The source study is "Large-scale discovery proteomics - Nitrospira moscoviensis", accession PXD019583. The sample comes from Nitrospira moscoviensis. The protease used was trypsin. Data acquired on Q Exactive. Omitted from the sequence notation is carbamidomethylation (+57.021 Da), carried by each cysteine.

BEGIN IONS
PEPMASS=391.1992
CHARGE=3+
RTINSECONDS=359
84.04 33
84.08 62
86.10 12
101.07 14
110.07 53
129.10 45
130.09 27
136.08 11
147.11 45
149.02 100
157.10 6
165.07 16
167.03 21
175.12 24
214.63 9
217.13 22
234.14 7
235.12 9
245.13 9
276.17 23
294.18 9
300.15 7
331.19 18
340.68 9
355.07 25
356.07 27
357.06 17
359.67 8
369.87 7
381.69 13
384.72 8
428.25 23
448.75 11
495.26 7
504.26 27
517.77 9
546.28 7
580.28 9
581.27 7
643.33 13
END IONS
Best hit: M(ox)QQRPSPPSK [firm, 99%]
Modified residues: oxidation on M1; Calculated monoisotopic mass: 1170.5815 Da; Explained intensity: 42%; Backbone bonds with an ion: 6 of 9; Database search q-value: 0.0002; Protein match: Putative Tol-Pal system protein YbgF (Modular protein) (NITMOv2_3694, A0A0K2GGL8); Taxon: Nitrospira moscoviensis; Precursor neutral mass: 1170.576 Da
Assignments: K-NH3 immonium = 84.08, y1+ = 147.11, y1-H2O+ = 129.10, Q-NH3 immonium = 84.04, y1-NH3+ = 130.09, y9-NH3++ = 504.26, y4+ = 428.25, y3+ = 331.19, Q immonium = 101.07, y8++ = 448.75, y4++ = 214.63, y7++ = 384.72, y2+ = 234.14, precursor-CH4SO+++ = 369.87, y3-H2O++ = 157.10